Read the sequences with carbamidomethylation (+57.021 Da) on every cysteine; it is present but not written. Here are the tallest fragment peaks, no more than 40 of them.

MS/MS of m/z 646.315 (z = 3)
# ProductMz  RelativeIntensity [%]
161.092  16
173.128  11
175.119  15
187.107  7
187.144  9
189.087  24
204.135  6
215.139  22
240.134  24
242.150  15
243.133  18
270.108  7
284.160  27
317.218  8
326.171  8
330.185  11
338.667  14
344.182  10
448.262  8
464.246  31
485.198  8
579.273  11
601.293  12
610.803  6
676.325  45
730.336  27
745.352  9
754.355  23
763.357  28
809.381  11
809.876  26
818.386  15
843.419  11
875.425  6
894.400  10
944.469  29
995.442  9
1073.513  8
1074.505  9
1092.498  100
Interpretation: TSIQGTEKPTMSPDTSTR
Assignment confidence: confident
Bonds covered: 12 of 17
From protein: Mucin-16 (MUC16, Q8WXI7)
Position in protein: 6409-6426
Taxon: Homo sapiens
Fragment annotation: [(1092.498, "y10+"), (676.325, "y6+"), (464.246, "y4+"), (763.357, "y7+"), (284.160, "b3-H2O+"), (809.876, "y15-NH3++"), (189.087, "b2+"), (754.355, "y14++"), (161.092, "a2+"), (175.119, "y1+"), (242.150, "int. IQ"), (818.386, "y15++"), (338.667, "y6++"), (579.273, "y5+"), (809.381, "y15-H2O++"), (894.400, "y8+"), (995.442, "y9+"), (745.352, "y7-H2O+"), (610.803, "y11++")]

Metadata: Organism: Homo sapiens. Sample conditions: strain: OVISE; material: cultured cells; genotype: ARID1A mutant with tet-inducible wild-type ARID1A; treatment: doxycycline (ARID1A induction); dose: 1 µg/ml; time: 96 h; medium: RPMI 1640 with 10% fetal calf serum. Proteolysis was carried out with trypsin. Fragmented using HCD.